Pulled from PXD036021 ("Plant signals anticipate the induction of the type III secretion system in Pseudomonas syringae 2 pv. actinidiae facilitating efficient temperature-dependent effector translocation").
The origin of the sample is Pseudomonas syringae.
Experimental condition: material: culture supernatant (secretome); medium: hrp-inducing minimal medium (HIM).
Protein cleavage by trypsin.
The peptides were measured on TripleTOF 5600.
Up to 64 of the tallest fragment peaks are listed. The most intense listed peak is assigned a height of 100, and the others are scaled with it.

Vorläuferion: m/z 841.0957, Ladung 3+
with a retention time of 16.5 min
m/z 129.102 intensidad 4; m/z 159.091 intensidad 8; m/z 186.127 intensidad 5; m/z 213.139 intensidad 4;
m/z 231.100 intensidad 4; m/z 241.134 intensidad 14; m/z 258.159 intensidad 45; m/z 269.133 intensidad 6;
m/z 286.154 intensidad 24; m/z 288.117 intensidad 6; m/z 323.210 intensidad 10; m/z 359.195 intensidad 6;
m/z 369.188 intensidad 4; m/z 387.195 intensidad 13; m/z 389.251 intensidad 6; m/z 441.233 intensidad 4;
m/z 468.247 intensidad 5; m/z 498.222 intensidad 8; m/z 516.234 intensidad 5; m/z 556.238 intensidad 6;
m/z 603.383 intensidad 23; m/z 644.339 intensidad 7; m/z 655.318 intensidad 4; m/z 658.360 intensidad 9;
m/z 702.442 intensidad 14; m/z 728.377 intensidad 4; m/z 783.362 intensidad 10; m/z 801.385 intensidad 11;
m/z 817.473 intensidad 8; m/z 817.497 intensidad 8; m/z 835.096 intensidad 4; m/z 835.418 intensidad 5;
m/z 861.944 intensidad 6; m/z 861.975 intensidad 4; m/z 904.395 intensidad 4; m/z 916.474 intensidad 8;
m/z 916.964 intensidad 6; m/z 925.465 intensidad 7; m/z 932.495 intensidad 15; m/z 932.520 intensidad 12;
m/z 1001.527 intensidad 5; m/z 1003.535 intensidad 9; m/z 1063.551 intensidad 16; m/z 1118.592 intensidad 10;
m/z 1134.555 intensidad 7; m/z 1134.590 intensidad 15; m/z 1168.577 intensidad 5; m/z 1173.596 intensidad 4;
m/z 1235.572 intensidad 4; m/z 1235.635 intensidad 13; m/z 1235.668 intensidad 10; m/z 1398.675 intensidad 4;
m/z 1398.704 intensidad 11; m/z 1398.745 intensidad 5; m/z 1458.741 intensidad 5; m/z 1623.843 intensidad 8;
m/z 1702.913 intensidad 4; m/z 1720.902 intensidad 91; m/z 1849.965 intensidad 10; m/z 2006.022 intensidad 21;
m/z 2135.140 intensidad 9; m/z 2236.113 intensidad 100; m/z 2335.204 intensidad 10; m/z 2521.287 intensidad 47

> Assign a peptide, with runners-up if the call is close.
WVTEGVEPPKYTAMDDVTLITR
Assignment confidence: 0.99
Close rivals: none found

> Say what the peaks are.
159.09 is imm(W) | 186.13 is y3-H2O++ | 231.10 is int TE | 258.16 is a2 | 286.15 is b2 | 288.12 is int TEG | 323.21 is int PPK | 369.19 is b3-H2O | 387.20 is b3 | 389.25 is y3 | 603.38 is y5 | 658.36 is int PPKYTA | 702.44 is y6 | 783.36 is b7-H2O | 801.39 is b7 | 817.47 is y7 | 835.10 is p-H2O+++ | 835.42 is p-NH3+++ | 916.47 is y16-H2O++ | 916.96 is y16-NH3++ | 925.47 is y16++ | 932.50 is y8 | 1003.54 is y18++ | 1063.55 is y9 | 1134.59 is y10 | 1235.64 is y11 | 1398.70 is y12 | 1458.74 is b13 | 1623.84 is y14 | 1702.91 is y15-H2O | 1720.90 is y15 | 1849.97 is y16 | 2006.02 is y18 | 2236.11 is y20 | 2335.20 is y21

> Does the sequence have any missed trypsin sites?
Yes, 1: after K10.

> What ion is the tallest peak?
That peak, m/z 2236.113, is y20: the last 20 residues (TEGVEPPKYTAMDDVTLITR), charge 1+.

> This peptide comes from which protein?
L-arabinose-binding periplasmic protein (YA0595_13355, A0AAW4DWT1), residues 302 to 323 (not unique: other genes encoding it, 1).

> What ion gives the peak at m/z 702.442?
m/z 702.442 is assigned as y6, that is, the last 6 residues (VTLITR), charge 1+.